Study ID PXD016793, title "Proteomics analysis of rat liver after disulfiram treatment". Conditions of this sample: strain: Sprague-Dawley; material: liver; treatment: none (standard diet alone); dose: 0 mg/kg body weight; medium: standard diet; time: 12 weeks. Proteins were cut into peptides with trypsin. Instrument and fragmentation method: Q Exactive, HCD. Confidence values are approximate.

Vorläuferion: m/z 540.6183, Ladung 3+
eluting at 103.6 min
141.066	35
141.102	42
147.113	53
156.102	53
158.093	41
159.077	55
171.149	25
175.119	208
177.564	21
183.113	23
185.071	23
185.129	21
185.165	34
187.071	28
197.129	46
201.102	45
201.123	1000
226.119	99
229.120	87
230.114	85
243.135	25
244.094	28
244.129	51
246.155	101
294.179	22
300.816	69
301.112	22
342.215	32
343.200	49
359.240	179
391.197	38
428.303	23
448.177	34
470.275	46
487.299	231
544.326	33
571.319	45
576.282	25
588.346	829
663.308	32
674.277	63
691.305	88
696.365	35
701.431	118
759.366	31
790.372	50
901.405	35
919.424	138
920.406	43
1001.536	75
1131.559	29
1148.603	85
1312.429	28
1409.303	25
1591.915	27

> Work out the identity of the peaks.
201.12 [a2] | 588.35 [y5] | 487.30 [y4] | 175.12 [y1] | 359.24 [y3] | 919.42 [b8] | 701.43 [y6] | 246.16 [y2] | 229.12 [b2] | 1148.60 [y10] | 230.11 [TQ internal] | 1001.54 [y9] | 244.13 [DK internal] | 790.37 [b7] | 343.20 [ITQ internal] | 470.28 [y4-NH3] | 571.32 [y5-NH3] | 158.09 [y1-NH3] | 391.20 [DKF internal] | 696.37 [y12^2+] | 901.41 [b8-H2O] | 342.22 [y3-NH3] | 244.09 [NE internal] | 243.14 [EI internal] | 301.11 [GNE internal] | 185.13 [LA internal]

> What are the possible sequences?
DIDKFGNEITQLAR - very strong, 99%

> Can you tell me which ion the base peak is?
The peak at m/z 201.123 is assigned to a2, which represents the first 2 residues (DI), charge 1+, minus CO.